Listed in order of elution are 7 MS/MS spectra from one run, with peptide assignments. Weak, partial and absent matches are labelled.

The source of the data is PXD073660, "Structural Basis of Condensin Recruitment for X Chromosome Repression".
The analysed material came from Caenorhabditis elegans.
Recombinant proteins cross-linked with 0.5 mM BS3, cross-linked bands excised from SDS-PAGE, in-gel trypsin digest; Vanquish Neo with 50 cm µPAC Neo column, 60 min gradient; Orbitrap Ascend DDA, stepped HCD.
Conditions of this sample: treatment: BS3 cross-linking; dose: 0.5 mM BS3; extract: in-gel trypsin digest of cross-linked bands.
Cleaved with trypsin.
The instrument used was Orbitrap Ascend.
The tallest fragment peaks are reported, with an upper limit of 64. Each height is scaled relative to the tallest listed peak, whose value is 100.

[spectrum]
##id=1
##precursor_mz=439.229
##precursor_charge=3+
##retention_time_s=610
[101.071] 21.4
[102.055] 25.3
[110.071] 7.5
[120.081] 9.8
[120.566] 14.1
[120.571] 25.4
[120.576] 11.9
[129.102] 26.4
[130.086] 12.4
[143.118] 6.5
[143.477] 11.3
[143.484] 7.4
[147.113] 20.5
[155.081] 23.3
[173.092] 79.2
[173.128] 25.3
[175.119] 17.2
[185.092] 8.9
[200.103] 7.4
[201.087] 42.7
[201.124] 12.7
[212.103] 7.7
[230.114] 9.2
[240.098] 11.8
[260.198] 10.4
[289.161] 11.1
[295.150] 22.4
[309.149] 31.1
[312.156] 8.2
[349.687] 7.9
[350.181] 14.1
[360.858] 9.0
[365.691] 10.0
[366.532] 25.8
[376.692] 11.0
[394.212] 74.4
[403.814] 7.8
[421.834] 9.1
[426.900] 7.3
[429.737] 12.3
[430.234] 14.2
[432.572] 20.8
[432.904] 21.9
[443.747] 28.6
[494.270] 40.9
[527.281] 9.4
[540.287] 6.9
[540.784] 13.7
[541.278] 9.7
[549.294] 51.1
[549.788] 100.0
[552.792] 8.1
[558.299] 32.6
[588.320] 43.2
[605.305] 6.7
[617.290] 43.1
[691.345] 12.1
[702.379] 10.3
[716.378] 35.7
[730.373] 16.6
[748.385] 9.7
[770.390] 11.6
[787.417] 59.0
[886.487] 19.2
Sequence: AEQTVAQNK[+57.0215]NR - leaning, 75%; or other - doubtful, 25%
Identified fragments:
ion	m/z
imm(Q)	101.071
imm(E)	102.055
a2	173.092
int(TV-CO)	173.128
y1	175.119
int(AQ)	200.103
b2	201.087
int(TV)	201.124
int(QT-H2O)	212.103
int(QT)	230.114
y2	289.161
y5-NH3 2+	350.181
y6 2+	394.212
y7 2+	443.747
y8 2+	494.270
y9-H2O 2+	549.294
y9-NH3 2+	549.788
y9 2+	558.299
y4	588.320
y5	716.378
y6-NH3	770.390
y6	787.417
y7	886.487

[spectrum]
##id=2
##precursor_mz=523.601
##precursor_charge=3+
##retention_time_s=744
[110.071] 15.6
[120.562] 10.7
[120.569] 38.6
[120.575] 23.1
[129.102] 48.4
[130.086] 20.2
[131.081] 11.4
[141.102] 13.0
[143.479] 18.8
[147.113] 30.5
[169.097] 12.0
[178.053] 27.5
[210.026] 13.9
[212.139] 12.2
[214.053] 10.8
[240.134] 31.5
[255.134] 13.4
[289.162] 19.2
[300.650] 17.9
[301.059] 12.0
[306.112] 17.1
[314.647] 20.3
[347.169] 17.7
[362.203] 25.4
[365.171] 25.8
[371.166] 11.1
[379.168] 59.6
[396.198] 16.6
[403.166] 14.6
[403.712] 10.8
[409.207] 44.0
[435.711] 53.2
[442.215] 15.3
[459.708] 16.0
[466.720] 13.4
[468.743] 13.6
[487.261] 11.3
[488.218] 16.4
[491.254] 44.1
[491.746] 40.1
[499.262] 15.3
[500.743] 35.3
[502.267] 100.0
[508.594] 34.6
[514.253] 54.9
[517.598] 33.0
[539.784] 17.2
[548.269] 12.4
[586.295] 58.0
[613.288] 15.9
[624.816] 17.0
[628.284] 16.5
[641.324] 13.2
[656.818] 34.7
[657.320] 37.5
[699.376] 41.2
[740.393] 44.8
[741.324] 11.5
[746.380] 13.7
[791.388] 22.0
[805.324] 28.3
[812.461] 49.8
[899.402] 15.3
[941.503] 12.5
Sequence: AK[+57.0215]SM[+15.9949]HELISHGGTK - tentative, 40%; or [+57.0215]-AKSM[+15.9949]HELISHGGTK - doubtful, 30%; or other - doubtful, 30%
Same sequence; the site is what is uncertain.
Identified fragments (top candidate):
ion	m/z
imm(H)	110.071
b2-NH3 2+	120.569
y1-H2O	129.102
y1-NH3	130.086
y1	147.113
b2-NH3	240.134
b5 2+	314.647
y4	362.203
b6 2+	379.168
y11 3+	409.207
b7 2+	435.711
y5	499.262
parent-CH4SO 3+	502.267
parent-H2O 3+	517.598
y10 2+	539.784
y6	586.295
y12-CH4SO 2+	624.816
b5	628.284
y12 2+	656.818
y12 2+ iso1	657.320
y7	699.376
y8	812.461
y9	941.503

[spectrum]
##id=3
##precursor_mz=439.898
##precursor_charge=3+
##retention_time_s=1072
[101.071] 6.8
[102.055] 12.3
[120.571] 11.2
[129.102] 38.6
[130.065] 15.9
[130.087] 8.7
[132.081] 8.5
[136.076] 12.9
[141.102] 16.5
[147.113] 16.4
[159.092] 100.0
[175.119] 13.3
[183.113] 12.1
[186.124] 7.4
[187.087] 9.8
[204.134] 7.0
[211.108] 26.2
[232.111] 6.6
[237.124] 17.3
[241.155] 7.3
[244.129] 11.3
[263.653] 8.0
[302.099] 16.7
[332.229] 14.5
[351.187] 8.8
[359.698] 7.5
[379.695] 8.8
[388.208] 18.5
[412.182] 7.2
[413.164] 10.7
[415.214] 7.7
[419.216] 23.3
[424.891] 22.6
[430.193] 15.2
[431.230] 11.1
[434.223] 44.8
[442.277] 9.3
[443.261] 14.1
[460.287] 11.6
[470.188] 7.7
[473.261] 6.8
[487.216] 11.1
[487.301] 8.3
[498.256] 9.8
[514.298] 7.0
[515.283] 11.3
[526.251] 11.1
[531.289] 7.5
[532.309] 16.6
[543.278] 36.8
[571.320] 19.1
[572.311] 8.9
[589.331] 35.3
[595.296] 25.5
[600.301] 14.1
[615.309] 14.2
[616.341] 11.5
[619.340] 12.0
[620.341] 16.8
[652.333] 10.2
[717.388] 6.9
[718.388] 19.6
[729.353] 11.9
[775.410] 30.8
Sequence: KDEGIWEQK[+57.0215]K - leaning, 70%; or other - doubtful, 30%
Identified fragments:
ion	m/z
imm(Q)	101.071
imm(E)	102.055
y1-H2O	129.102
y1-NH3	130.087
y1	147.113
imm(W)	159.092
b3 2+	187.087
b2	244.129
int(DEG)	302.099
y2	332.229
y5-NH3 2+	379.695
y5 2+	388.208
b4-H2O	412.182
b4-NH3	413.164
b4	430.193
parent-NH3 3+	434.223
y3-H2O	442.277
y3-NH3	443.261
y3	460.287
y7 2+	473.261
a5	515.283
b5-NH3	526.251
b5	543.278
y4-H2O	571.320
y4	589.331
y9 2+	595.296
b6	729.353
y5	775.410

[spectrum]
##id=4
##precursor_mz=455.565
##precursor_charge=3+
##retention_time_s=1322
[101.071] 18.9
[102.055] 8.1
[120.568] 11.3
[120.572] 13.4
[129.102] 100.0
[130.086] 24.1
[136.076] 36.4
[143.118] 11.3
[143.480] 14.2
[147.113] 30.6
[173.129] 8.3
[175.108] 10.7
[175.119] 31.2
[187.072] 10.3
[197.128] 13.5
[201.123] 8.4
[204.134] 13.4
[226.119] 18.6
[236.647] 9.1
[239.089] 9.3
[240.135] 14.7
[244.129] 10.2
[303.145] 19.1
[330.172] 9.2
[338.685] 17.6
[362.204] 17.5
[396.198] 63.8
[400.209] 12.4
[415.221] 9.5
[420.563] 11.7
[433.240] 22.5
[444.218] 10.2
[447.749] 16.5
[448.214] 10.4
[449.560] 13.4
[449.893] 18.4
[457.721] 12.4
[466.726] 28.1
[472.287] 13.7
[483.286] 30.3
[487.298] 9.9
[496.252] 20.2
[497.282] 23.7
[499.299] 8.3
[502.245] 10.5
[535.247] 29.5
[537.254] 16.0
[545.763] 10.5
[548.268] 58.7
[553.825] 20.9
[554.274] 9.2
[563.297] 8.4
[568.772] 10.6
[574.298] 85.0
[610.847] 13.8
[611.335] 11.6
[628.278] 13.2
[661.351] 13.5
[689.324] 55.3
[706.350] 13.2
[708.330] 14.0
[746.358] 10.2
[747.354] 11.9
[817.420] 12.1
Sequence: [+26.0157]-YRIDDKDASQK - tentative, 60%; or other - tentative, 40%
Identified fragments:
ion	m/z
imm(Q)	101.071
y1-H2O	129.102
y1-NH3	130.086
imm(Y)	136.076
y1	147.113
int(DA)	187.072
int(DK)	244.129
y6-NH3 2+	330.172
y6 2+	338.685
y3	362.204
y7 2+	396.198
b6-H2O 2+	400.209
y4	433.240
parent-H2O 3+	449.560
parent-NH3 3+	449.893
b7-H2O 2+	457.721
b7 2+	466.726
b8 2+	502.245
b9-NH3 2+	537.254
b9 2+	545.763
y5	548.268
b4	574.298
b5	689.324
b6	817.420

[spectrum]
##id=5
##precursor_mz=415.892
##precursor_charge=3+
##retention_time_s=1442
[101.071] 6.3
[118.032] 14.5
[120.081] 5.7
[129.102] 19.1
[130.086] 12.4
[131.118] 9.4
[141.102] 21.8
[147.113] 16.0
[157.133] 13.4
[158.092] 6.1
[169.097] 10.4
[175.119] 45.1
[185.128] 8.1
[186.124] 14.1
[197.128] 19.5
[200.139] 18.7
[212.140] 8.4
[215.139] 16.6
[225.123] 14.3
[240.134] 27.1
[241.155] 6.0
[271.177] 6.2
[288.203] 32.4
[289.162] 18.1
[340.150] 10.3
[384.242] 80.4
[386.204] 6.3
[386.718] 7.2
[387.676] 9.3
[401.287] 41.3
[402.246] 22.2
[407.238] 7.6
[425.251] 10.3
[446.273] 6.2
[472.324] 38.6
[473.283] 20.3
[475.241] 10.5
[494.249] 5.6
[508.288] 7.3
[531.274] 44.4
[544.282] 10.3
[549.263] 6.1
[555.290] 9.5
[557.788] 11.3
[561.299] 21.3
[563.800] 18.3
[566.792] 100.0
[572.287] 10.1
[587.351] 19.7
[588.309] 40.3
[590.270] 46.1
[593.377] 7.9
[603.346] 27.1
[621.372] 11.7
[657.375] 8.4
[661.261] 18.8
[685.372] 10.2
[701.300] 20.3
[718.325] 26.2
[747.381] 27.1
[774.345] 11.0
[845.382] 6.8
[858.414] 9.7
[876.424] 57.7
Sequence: IAK[+57.0215]EC[+57.0215]DALIR - leaning, 75%; or other - doubtful, 25%
Identified fragments:
ion	m/z
a2	157.133
y1-NH3	158.092
y1	175.119
b2	185.128
y2-NH3	271.177
y2	288.203
int(AK[+57.0215]E)	386.204
b6 2+	387.676
y3	401.287
y4	472.324
y8 2+	531.274
y9-H2O 2+	557.788
y9 2+	566.792
y5	587.351
y6	747.381
b6	774.345
b7	845.382
y7-H2O	858.414
y7	876.424

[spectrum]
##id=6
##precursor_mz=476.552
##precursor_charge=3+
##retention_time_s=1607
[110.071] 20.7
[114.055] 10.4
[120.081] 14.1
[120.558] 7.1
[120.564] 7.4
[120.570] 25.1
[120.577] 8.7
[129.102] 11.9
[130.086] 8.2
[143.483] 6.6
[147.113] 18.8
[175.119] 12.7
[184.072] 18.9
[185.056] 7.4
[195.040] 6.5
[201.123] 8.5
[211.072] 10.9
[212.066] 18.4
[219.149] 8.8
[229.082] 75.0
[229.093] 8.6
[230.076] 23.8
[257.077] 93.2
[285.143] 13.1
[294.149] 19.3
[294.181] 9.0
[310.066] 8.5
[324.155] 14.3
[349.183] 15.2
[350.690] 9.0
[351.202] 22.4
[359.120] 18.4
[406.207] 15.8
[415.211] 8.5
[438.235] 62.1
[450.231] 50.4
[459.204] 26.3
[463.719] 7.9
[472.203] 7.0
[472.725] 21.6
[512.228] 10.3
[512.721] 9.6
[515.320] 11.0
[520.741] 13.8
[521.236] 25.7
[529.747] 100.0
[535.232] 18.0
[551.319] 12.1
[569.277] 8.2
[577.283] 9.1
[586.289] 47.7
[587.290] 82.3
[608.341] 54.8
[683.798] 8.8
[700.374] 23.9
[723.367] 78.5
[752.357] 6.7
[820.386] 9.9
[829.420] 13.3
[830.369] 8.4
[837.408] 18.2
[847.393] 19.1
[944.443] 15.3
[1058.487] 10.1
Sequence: [+26.0157]-DDINDEIHTSSR - fairly confident, 85%; or other - doubtful, 15%
Mods: an acetaldehyde adduct on the N-terminus
Organism: Caenorhabditis elegans
Identified fragments:
ion	m/z
imm(H)	110.071
a1	114.055
y1	175.119
a2	229.082
int(ND)	230.076
b2	257.077
y5-H2O 2+	285.143
y5 2+	294.149
y3	349.183
y6 2+	350.690
int(NDE)	359.120
y7-H2O 2+	406.207
y7 2+	415.211
y4	450.231
y8-H2O 2+	463.719
int(INDE)	472.203
y8 2+	472.725
y9-H2O 2+	520.741
y9-NH3 2+	521.236
y9 2+	529.747
y5-H2O	569.277
y10-H2O 2+	577.283
y10 2+	586.289
y5	587.290
y6	700.374
y7	829.420
y8	944.443
y9	1058.487

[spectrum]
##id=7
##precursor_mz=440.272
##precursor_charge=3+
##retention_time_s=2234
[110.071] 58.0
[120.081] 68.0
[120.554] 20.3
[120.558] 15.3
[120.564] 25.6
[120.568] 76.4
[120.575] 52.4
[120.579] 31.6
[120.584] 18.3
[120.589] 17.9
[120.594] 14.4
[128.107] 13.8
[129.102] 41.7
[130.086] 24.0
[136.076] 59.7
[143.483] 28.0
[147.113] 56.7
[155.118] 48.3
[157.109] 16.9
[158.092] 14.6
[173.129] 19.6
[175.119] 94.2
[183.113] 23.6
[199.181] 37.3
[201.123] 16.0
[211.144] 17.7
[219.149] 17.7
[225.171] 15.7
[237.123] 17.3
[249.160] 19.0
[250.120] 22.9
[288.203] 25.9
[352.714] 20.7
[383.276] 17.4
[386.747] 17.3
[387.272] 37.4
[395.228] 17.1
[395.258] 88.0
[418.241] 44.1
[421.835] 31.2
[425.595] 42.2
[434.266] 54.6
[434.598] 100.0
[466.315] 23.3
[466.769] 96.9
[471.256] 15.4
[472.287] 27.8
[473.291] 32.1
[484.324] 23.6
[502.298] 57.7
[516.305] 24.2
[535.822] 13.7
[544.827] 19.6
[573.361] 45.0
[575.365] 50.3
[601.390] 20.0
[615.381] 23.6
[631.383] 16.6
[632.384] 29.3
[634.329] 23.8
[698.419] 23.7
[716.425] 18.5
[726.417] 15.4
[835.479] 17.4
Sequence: RLITHT[-18.0106]LDVIR - fairly confident, 85%; or other - doubtful, 15%
Mods: dehydration on T6
Organism: Caenorhabditis elegans
Identified fragments:
ion	m/z
imm(H)	110.071
y1-H2O	157.109
y1-NH3	158.092
y1	175.119
y2	288.203
b6 2+	352.714
b3	383.276
y3	387.272
y7 2+	418.241
parent-H2O 3+	434.266
parent-NH3 3+	434.598
b4-H2O	466.315
b8 2+	466.769
b4	484.324
y4	502.298
b9 2+	516.305
y5	615.381
y6	698.419
y7	835.479